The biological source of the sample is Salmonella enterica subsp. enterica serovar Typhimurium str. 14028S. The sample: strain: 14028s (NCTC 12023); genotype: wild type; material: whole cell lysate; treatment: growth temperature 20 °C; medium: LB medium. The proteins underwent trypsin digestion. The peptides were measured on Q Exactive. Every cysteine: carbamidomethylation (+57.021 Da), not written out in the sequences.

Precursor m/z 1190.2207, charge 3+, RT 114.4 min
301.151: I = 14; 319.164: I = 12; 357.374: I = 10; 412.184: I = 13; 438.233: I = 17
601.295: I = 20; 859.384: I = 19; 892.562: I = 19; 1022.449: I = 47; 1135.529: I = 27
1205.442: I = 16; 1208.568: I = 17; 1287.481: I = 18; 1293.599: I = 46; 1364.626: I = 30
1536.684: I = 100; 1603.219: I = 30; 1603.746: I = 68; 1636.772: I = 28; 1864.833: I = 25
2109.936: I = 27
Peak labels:
ion	m/z
y13	1536.684
y7	1022.449
y10	1293.599
y11	1364.626
y28(2+)	1603.219
y8	1135.529
y16	1864.833
y4	601.295
y6	859.384
b23-H2O(2+)	1208.568
y3	438.233
y4(2+)	301.151
internal PDAQ	412.184
Best candidate: SLYPDAQTISKGEWQNDVGDASAIYEEYYQK
Reliability: fairly high, 90%
Precursor mass error: +2.4 ppm; Intensity explained: 67%; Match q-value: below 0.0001; Measured neutral mass: 3567.640 Da; Order not fixed by the main ion series: S1-Y3, P4-Q15, N16-V18, G19-D20, S22-A23, Y29-K31